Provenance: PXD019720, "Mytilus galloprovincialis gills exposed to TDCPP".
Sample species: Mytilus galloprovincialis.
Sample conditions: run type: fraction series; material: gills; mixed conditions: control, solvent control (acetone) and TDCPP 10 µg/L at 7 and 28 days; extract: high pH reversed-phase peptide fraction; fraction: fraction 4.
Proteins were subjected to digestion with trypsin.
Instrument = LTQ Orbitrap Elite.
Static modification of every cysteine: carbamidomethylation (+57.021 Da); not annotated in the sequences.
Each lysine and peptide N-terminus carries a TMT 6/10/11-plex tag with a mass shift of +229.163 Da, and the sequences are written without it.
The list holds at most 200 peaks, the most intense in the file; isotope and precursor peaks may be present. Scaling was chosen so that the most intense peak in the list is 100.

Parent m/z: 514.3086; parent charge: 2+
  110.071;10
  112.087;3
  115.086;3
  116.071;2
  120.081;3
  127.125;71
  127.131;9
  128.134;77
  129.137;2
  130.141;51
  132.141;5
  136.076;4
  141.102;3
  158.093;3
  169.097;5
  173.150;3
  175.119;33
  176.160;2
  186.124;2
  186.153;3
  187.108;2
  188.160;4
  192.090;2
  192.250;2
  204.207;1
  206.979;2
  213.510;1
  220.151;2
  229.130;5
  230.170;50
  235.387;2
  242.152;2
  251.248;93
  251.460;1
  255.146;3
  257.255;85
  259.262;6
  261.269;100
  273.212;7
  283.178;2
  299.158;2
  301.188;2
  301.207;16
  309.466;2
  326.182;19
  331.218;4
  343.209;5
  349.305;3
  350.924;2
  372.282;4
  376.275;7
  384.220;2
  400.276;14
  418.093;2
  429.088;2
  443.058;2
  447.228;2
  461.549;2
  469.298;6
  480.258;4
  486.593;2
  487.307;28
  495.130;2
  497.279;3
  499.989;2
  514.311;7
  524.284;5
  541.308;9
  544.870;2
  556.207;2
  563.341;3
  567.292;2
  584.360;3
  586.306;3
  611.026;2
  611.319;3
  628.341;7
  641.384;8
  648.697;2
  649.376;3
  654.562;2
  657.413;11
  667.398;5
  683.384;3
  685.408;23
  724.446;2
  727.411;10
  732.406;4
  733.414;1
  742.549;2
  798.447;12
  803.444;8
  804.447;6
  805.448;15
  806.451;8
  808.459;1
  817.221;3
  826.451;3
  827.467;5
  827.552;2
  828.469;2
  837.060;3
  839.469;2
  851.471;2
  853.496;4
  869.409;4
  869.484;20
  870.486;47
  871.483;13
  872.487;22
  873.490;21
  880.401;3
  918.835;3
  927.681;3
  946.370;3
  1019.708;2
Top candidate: AVSPTPAR
Confidence in the match: near certain, 99%
PTMs: only the fixed ones
Monoisotopic mass: 1026.6025 Da
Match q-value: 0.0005
Source protein: Cilia- and flagella-associated protein 44 (MGAL_10B009366, A0A8B6HGZ8)
Position in protein: 1221-1228
Organism: Mytilus galloprovincialis
Order not fixed by the main ion series: P6-A7
Fragment matches: y1+ at 175.12, y3+ at 343.21, y5+ at 541.31, y6+ at 628.34, y7+ at 727.41, b1+ at 301.21, b2+ at 400.28, b3+ at 487.31, b4+ at 584.36, b5+ at 685.41, b7+ at 853.50, y1-NH3+ at 158.09, y2-NH3+ at 229.13, y3-NH3+ at 326.18, y5-NH3+ at 524.28, y6-NH3+ at 611.32, b3-H2O+ at 469.30, b5-H2O+ at 667.40, a1+ at 273.21, a2+ at 372.28, a5+ at 657.41, p++ at 514.31, imm R-NH3 at 112.09, tag ion at 230.17, reporter at 127.13, reporter at 127.13, reporter at 128.13, reporter at 129.14, reporter at 130.14